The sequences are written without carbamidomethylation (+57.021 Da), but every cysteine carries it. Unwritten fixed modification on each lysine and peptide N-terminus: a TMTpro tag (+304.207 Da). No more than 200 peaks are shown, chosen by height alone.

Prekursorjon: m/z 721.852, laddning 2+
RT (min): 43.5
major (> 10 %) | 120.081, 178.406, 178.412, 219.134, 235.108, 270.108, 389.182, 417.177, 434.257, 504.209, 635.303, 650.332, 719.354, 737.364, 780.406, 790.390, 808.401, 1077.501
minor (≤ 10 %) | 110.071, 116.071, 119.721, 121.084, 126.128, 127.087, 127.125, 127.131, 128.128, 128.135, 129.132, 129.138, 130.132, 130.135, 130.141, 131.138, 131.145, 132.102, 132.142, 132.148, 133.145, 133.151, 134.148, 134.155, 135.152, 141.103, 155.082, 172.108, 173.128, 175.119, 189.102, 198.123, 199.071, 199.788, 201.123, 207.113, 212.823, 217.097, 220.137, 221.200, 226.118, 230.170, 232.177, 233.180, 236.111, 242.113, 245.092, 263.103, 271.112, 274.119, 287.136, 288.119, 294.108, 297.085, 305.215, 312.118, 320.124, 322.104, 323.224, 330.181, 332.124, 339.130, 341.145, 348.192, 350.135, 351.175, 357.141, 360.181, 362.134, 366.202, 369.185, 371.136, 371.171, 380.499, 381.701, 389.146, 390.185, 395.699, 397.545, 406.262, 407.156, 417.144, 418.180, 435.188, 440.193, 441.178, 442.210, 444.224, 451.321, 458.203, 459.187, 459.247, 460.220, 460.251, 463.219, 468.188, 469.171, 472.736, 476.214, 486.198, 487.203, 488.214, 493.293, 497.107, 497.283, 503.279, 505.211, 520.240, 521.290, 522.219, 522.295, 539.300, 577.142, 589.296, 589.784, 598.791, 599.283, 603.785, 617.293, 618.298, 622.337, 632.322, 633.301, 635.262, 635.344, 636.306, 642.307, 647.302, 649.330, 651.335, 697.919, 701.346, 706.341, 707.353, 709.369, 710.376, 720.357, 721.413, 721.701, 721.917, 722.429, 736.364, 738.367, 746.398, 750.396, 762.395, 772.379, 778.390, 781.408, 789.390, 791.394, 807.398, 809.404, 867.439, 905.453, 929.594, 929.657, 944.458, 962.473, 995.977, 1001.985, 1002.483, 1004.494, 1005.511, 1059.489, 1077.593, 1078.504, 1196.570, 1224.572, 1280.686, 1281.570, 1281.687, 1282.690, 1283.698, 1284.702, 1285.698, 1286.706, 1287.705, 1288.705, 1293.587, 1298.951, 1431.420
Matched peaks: 219.134 y2; 366.202 y3; 635.303 y6; 706.341 y7; 434.257 b1; 521.290 b2; 650.332 b3; 737.364 b4; 808.401 b5; 905.453 b6; 962.473 b7; 1077.501 b8; 1224.572 b9; 201.123 y2-H2O; 348.192 y3-H2O; 463.219 y4-H2O; 520.240 y5-H2O; 617.293 y6-H2O; 503.279 b2-H2O; 632.322 b3-H2O; 719.354 b4-H2O; 790.390 b5-H2O; 944.458 b7-H2O; 1059.489 b8-H2O; 1293.587 b10-H2O; 406.262 a1; 493.293 a2; 622.337 a3; 709.369 a4; 780.406 a5; 1196.570 a9; 127.087 int(PG-CO); 155.082 int(PG); 207.113 int(FS-CO); 217.097 int(FS-H2O); 226.118 int(APG); 235.108 int(FS); 263.103 int(DF); 270.108 int(PGD); 288.119 int(ESA); 320.124 int(GDF); 332.124 int(DFS-H2O); 341.145 int(APGD); 350.135 int(DFS); 407.156 int(GDFS); 417.177 int(PGDF); 504.209 int(PGDFS); 120.081 Imm-F; 305.215 cleaved tag; 126.128 reporter ion; 127.125 reporter ion; 127.131 reporter ion; 128.128 reporter ion; 128.135 reporter ion; 129.132 reporter ion; 129.138 reporter ion; 130.132 reporter ion; 130.135 reporter ion; 130.141 reporter ion; 131.138 reporter ion; 131.145 reporter ion; 132.142 reporter ion; 132.148 reporter ion; 133.145 reporter ion; 133.151 reporter ion; 134.148 reporter ion; 134.155 reporter ion; 135.152 reporter ion; 121.084 Imm-F isotope; 220.137 y2 isotope; 236.111 int(FS) isotope; 271.112 int(PGD) isotope; 418.180 int(PGDF) isotope; 505.211 int(PGDFS) isotope; 522.295 b2 isotope; 618.298 y6-H2O isotope; 636.306 y6 isotope; 651.335 b3 isotope; 710.376 a4 isotope; 720.357 b4-H2O isotope; 738.367 b4 isotope; 781.408 a5 isotope; 791.394 b5-H2O isotope; 809.404 b5 isotope; 1078.504 b8 isotope
Assignment: ESESAPGDFSL (0.99)
Monoisotopic mass: 1441.6897 Da
Explained intensity: 78%
Bonds covered: 9 of 10
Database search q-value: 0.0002
Species: Homo sapiens
Peptide ends: one end was not made by the enzyme

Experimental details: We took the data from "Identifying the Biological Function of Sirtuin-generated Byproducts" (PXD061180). Taxonomy: Homo sapiens. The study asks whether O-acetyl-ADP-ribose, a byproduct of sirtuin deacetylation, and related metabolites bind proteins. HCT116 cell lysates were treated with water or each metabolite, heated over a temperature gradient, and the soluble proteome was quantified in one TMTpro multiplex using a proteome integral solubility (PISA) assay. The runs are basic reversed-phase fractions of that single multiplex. Recorded for this sample: strain: HCT116; material: cell lysate; extract: soluble fraction after 48-58 °C heat gradient; multiplexed treatments: water control, O-acetyl-ADP-ribose, ADP-ribose, nicotinamide, NAD, AMP (1 mM each). The protein sample was treated with trypsin for digestion. Spectra were acquired by HCD fragmentation; the instrument was Orbitrap Fusion Lumos.